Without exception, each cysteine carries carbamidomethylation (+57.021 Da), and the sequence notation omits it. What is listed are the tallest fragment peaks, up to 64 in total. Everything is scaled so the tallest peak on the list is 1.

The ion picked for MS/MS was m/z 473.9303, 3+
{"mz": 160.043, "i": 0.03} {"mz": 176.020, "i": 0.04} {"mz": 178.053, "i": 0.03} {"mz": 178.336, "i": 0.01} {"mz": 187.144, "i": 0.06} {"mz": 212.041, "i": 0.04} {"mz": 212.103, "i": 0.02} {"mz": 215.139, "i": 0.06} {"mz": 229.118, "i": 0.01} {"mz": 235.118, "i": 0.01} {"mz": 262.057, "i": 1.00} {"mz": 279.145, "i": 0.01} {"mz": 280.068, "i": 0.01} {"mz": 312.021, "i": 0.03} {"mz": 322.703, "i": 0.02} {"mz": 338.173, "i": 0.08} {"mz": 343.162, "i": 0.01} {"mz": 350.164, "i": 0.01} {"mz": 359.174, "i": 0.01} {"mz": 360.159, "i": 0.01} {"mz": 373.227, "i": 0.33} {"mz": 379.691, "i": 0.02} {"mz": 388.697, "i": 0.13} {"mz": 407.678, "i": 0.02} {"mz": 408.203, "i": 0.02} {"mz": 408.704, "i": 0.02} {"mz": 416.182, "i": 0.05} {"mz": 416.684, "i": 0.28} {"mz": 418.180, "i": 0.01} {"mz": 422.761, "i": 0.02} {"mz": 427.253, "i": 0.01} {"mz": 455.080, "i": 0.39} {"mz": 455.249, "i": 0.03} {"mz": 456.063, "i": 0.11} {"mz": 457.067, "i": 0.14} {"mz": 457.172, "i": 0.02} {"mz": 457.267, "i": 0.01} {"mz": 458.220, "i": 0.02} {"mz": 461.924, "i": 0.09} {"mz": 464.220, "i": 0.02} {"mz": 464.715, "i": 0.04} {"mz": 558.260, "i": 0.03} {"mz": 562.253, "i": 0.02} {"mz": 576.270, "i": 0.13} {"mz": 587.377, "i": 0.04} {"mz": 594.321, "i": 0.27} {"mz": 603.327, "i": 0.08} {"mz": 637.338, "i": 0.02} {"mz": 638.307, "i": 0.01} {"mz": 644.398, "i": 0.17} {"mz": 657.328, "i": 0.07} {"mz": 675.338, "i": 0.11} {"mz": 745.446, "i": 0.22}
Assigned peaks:
y5 587.377
y6 644.398
y6++ 322.703
y7 745.446
y7++ 373.227
y8++ 422.761
y11++ 603.327
b2 215.139
b5 576.270
b6 675.338
y4-NH3 457.267
y11-H2O++ 594.321
b5-H2O 558.260
b6-H2O 657.328
a2 187.144
internal EMV 360.159
Call: TITEMVTGIDIVK - very likely
Modified residues: none
Elemental formula: C62H110N14O21S
Calculated mass: 1418.7691 Da
Precursor mass error: +0.0 ppm
Matched intensity: 36%
Bonds covered: 5 of 12
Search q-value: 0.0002
Source protein: Pyruvate carboxylase (pycA, A0A0H3JRU9)
Measured neutral mass: 1418.769 Da
Specificity: one end was not made by the enzyme
Order not fixed by the main ion series: T1-I2, T3-M5, I9-K13

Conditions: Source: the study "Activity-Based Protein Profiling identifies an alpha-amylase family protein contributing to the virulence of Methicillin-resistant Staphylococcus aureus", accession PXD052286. Taxon: Staphylococcus aureus. Sample details: strain: USA300 JE2; material: cells; medium: tryptic soy agar with 100 mM MgCl2; time: 24 h growth; extract: streptavidin enrichment of probe-labelled proteins. Digested with trypsin. The mass spectrometer used was LTQ Orbitrap, with CID as the fragmentation method.